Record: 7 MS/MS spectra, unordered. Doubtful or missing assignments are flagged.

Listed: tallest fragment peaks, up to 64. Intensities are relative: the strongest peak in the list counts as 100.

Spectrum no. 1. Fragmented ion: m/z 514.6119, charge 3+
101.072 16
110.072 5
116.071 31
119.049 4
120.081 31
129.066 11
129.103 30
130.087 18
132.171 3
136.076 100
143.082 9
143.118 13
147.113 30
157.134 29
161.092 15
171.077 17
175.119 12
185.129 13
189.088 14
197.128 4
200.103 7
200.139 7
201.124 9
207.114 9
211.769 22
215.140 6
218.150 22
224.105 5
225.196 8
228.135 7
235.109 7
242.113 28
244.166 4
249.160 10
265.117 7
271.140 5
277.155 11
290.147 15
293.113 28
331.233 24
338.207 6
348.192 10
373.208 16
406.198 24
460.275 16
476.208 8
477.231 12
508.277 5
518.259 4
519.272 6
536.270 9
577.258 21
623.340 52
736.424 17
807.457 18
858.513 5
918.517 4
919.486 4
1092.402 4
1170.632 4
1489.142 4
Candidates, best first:
  STALYAQAIYELAK [very strong]
Peak annotations:
- y1, 147.113
- y2, 218.150
- y3, 331.233
- y4, 460.275
- y5, 623.340
- y6, 736.424
- y7, 807.457
- b2, 189.088
- b4, 373.208
- b5, 536.270
- b9, 919.486
- y1-H2O, 129.103
- y1-NH3, 130.087
- y2-H2O, 200.139
- y2-NH3, 201.124
- b2-H2O, 171.077
- b3-H2O, 242.113
- b5-H2O, 518.259
- a2, 161.092
- a5, 508.277
- internal AL-CO, 157.134
- internal AL, 185.129
- internal AQ, 200.103
- internal YA-CO, 207.114
- internal YA, 235.109
- internal LY-CO, 249.160
- internal YE-CO, 265.117
- internal AQA, 271.140
- internal LY, 277.155
- internal YE, 293.113
- internal ALY, 348.192
- internal IYE, 406.198
- internal AIYE, 477.231
- imm(Q), 101.072
- imm(Y), 136.076

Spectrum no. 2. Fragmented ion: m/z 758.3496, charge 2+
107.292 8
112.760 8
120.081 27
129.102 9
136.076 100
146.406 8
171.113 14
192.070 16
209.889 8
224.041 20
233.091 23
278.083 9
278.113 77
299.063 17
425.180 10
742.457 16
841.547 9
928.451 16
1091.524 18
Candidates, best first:
  YNFYYFQQQSK [strong]
Peak annotations:
- y7, 928.451
- y8, 1091.524
- b2, 278.113
- b3, 425.180
- y1-H2O, 129.102
- imm(F), 120.081
- imm(Y), 136.076

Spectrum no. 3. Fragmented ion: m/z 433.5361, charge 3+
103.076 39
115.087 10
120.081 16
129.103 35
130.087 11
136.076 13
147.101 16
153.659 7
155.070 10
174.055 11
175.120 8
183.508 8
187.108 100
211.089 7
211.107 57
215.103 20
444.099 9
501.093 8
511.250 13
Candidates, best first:
  KEGM[+15.9949]YVDSPEK [weak]
Peak annotations:
- y3 2+, 187.108
- y1-H2O, 129.103
- y1-NH3, 130.087
- imm(Y), 136.076

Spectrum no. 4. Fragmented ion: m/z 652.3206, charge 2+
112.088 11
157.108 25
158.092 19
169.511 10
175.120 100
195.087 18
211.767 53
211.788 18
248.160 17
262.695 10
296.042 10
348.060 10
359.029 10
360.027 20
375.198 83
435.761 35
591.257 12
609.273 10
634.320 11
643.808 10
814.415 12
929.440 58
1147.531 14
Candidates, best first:
  RNASAGGSLDAER [strong]
Peak annotations:
- y1, 175.120
- y3, 375.198
- y12, 1147.531
- b9, 814.415
- b10, 929.440
- y1-H2O, 157.108
- y1-NH3, 158.092
- p-NH3 2+, 643.808
- imm(R-NH3), 112.088

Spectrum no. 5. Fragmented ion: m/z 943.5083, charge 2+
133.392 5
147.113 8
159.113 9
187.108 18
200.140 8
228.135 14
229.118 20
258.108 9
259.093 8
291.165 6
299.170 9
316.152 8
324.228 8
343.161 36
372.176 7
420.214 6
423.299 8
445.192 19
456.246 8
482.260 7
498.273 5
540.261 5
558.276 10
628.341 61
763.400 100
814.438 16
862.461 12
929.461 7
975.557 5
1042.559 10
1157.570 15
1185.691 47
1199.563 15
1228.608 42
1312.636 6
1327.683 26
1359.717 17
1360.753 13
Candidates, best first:
  VENLAC[+71.0371]PLLVPFVESGK [strong]
Peak annotations:
- y1, 147.113
- y3, 291.165
- y4, 420.214
- y7, 763.400
- y8, 862.461
- y9, 975.557
- y11, 1185.691
- y12, 1359.717
- b2, 229.118
- b3, 343.161
- b4, 456.246
- y2-NH3, 187.108
- internal NL-CO, 200.140
- internal NL, 228.135
- internal NLA, 299.170
- internal VES, 316.152
- internal PLL, 324.228
- internal PLLV, 423.299
- internal C[+71.0371]PLL, 498.273

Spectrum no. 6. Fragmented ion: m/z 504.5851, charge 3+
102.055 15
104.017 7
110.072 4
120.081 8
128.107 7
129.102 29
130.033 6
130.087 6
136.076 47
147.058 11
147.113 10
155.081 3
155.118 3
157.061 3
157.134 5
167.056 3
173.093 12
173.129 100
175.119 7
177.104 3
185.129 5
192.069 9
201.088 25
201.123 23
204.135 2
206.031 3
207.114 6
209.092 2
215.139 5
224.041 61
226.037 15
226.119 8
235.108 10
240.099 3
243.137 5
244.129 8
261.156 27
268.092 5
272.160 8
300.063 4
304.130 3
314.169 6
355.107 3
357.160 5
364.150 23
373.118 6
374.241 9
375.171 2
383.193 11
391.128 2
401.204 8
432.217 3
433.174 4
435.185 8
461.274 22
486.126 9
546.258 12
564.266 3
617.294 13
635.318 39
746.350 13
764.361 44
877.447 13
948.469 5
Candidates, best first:
  SIAEYAIEC[+71.0371]SLNK [strong]
Peak annotations:
- y1, 147.113
- y2, 261.156
- y3, 374.241
- y4, 461.274
- y5, 635.318
- y6, 764.361
- b2, 201.123
- b3, 272.160
- b4, 401.204
- b5, 564.266
- y1-H2O, 129.102
- y1-NH3, 130.087
- y2-NH3, 244.129
- y6-H2O, 746.350
- b4-H2O, 383.193
- b5-H2O, 546.258
- b6-H2O, 617.294
- a2, 173.129
- internal IA-CO, 157.134
- internal AE-CO, 173.093
- internal IA, 185.129
- internal AE, 201.088
- internal YA-CO, 207.114
- internal YA, 235.108
- internal IAE, 314.169
- internal C[+71.0371]SL-H2O, 357.160
- internal AEY, 364.150
- internal EC[+71.0371]S-H2O, 373.118
- internal C[+71.0371]SL, 375.171
- internal EC[+71.0371]S, 391.128
- internal AEYA, 435.185
- imm(E), 102.055
- imm(Y), 136.076

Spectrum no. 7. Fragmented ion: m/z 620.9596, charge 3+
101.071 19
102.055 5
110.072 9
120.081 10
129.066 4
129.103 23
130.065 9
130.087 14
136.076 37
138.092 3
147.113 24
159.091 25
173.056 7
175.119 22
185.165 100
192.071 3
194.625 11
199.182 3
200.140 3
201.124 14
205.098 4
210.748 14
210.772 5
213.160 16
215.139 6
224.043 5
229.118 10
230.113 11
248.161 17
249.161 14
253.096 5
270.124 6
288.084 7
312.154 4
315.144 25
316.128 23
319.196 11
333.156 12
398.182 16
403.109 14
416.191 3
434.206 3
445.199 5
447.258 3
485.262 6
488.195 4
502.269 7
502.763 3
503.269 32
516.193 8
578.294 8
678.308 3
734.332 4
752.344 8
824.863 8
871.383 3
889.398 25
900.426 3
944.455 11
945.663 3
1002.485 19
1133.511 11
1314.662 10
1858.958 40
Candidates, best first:
  LVDGDDLMLHC[+71.0371]MQATK [strong]
Peak annotations:
- y1, 147.113
- y2, 248.161
- y3, 319.196
- y4, 447.258
- y5, 578.294
- y6, 752.344
- y7, 889.398
- y7 2+, 445.199
- y8, 1002.485
- y9, 1133.511
- y14 2+, 824.863
- b2, 213.160
- y1-H2O, 129.103
- y1-NH3, 130.087
- y6-H2O, 734.332
- y7-H2O, 871.383
- a2, 185.165
- internal DGD, 288.084
- internal DGDD, 403.109
- imm(Q), 101.071
- imm(H), 110.072

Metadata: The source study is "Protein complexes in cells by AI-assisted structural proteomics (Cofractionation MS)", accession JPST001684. Derived from Bacillus subtilis subsp. subtilis str. 168. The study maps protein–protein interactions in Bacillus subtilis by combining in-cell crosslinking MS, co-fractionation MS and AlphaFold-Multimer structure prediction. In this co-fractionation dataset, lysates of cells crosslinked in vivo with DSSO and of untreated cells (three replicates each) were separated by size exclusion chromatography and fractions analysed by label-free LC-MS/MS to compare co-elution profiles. Protease used: trypsin. Measurements were performed with Q Exactive as the instrument.